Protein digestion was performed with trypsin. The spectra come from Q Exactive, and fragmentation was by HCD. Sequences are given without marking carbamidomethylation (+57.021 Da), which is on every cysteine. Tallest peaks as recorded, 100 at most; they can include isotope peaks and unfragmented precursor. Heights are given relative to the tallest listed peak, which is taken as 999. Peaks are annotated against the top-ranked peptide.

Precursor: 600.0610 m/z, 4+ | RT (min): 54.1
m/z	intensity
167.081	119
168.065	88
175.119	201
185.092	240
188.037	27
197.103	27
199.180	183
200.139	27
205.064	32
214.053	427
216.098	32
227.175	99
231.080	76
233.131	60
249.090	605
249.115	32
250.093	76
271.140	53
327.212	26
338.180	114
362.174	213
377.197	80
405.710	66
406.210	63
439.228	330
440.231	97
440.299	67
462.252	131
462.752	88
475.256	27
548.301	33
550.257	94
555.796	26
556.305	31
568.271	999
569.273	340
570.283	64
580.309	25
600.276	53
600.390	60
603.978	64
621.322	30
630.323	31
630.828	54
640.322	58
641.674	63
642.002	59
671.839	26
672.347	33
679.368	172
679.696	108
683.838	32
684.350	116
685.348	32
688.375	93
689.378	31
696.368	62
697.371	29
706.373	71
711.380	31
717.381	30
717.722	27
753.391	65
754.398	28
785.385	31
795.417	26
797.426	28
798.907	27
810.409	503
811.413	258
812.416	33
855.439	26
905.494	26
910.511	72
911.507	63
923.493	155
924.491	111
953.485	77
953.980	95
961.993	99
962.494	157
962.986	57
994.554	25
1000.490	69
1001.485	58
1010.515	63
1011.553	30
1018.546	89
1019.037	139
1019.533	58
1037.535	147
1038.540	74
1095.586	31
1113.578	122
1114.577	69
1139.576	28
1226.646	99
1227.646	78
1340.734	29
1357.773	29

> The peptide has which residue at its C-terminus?
Arginine (R)

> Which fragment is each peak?
175.119	y1 +R
338.180	y2 +Y
439.228	y3 +T
568.271	y4 +E
810.409	y5 +K(gg)
405.710	y5²⁺
923.493	y6 +L
462.252	y6²⁺
1037.535	y7 +N
855.439	y13²⁺
961.993	y15²⁺ +GR
641.674	y15³⁺
1018.546	y16²⁺ +L
679.368	y16³⁺
249.090	b2 +TM(ox)
362.174	b3 +L
475.256	b4 +L
688.375	b6 +GR
630.323	b11²⁺
550.257	y4-H2O
905.494	y6-H2O
953.485	y15-NH3²⁺
1139.576	y18-H2O²⁺
185.092	b2-CH4SO
231.080	b2-H2O
1011.553	b9-H2O
621.322	b11-H2O²⁺
671.839	b12-H2O²⁺
672.347	b12-NH3²⁺
199.180	int. LL-CO
216.098	int. TN
227.175	int. LL
327.212	int. LGR
440.299	int. LLGR
250.093	b2 iso1
406.210	y5²⁺ iso1
440.231	y3 iso1
462.752	y6²⁺ iso1
569.273	y4 iso1
679.696	y16³⁺ iso1
689.378	b6 iso1
811.413	y5 iso1
812.416	y5 iso2
924.491	y6 iso1
953.980	y15-NH3²⁺ iso1
962.494	y15²⁺ iso1
1038.540	y7 iso1

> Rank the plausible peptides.
1. TM(ox)LLGRPPFETTNLK(gg)ETYR 99%

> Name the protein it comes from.
Serine/threonine-protein kinase PLK2 (Plk2, P53351), residues 269 to 287.

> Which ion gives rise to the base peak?
The peak at m/z 568.271 is y4: the last 4 residues (ETYR), charge 1+.